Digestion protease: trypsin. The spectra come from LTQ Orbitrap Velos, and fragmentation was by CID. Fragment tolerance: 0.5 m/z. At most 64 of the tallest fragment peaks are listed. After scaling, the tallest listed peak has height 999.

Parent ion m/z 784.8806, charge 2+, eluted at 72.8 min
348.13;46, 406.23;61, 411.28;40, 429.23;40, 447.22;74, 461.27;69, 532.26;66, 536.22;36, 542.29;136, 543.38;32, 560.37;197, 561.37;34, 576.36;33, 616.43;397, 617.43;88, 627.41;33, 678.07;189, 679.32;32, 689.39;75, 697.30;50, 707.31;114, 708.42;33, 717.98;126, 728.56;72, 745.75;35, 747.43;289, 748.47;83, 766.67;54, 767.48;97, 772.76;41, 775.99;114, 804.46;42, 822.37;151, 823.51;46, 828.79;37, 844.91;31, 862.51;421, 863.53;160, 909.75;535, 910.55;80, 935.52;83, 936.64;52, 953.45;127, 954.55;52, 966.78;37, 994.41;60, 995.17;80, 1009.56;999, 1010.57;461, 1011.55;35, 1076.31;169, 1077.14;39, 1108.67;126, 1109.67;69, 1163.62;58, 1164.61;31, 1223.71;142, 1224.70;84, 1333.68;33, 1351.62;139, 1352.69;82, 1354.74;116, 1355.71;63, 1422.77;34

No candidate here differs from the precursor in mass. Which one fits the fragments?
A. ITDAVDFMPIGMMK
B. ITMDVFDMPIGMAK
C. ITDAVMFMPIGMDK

ITMDVFDMPIGMAK (B).

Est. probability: 0.99
Peak identities: 406.23 y4; 461.27 b4; 532.26 a5; 542.29 b5-H2O; 543.38 b5-H2O M+1; 560.37 b5; 561.37 b5 M+1; 616.43 y6; 617.43 y6 M+1; 678.07 y12++; 689.39 b6-H2O; 707.31 b6; 708.42 b6 M+1; 728.56 y13++; 747.43 y7; 748.47 y7 M+1; 775.99 prec-H2O++; 804.46 b7-H2O; 822.37 b7; 823.51 b7 M+1; 862.51 y8; 863.53 y8 M+1; 935.52 b8-H2O; 936.64 b8-H2O M+1; 953.45 b8; 954.55 b8 M+1; 1009.56 y9; 1010.57 y9 M+1; 1108.67 y10; 1109.67 y10 M+1; 1163.62 b10; 1164.61 b10 M+1; 1223.71 y11; 1224.70 y11 M+1; 1333.68 b12-H2O; 1351.62 b12; 1352.69 b12 M+1; 1354.74 y12; 1355.71 y12 M+1; 1422.77 b13